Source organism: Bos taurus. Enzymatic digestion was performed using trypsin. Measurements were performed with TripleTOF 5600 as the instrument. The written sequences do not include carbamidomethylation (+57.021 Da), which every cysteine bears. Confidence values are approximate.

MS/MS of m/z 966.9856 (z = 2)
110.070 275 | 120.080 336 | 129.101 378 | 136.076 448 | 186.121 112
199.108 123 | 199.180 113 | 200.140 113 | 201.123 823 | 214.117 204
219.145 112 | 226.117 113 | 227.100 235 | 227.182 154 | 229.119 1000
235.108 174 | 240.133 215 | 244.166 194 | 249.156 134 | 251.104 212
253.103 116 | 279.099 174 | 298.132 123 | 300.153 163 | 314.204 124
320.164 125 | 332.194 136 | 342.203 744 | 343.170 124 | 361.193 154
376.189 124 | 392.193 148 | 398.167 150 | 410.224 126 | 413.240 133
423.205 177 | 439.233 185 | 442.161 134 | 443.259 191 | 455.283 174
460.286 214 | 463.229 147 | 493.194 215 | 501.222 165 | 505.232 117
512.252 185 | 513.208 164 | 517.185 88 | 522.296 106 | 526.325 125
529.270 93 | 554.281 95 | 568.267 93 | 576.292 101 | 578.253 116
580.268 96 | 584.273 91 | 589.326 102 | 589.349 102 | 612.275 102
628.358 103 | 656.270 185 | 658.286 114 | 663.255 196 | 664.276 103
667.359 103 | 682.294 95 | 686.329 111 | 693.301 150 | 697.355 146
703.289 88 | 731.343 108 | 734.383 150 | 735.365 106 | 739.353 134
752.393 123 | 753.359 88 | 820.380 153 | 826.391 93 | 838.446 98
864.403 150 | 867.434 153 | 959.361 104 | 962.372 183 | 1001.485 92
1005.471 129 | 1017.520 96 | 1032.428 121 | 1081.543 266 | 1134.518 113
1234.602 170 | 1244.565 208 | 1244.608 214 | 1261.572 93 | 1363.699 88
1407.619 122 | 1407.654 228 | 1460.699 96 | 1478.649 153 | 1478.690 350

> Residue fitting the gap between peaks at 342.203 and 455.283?
Delta = 113.080; match: leucine or isoleucine (L/I) (residue mass 113.084).

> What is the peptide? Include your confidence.
1. DLLIAYYDVDYEKNAK 0.99

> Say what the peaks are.
y3+ (332.194), y4+ (460.286), y5+ (589.326), y6+ (752.393), y7+ (867.434), y10+ (1244.565), y11+ (1407.654), y12+ (1478.690), b2+ (229.119), b3+ (342.203), b4+ (455.283), b5+ (526.325), y1-H2O+ (129.101), y2-H2O+ (200.140), y4-NH3+ (443.259), y6-H2O+ (734.383), y6-NH3+ (735.365), y12-NH3++ (731.343), a2+ (201.123), a3+ (314.204), internal YYD (442.161), internal YDVD (493.194), immonium Y (136.076)

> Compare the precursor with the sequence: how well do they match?
We calculate m/z 966.9831, so the error is +2.6 ppm.

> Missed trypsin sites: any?
The chain stayed uncut after K13, which makes 1.

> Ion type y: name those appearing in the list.
y3, y4, y5, y6, y7, y10, y11 and y12.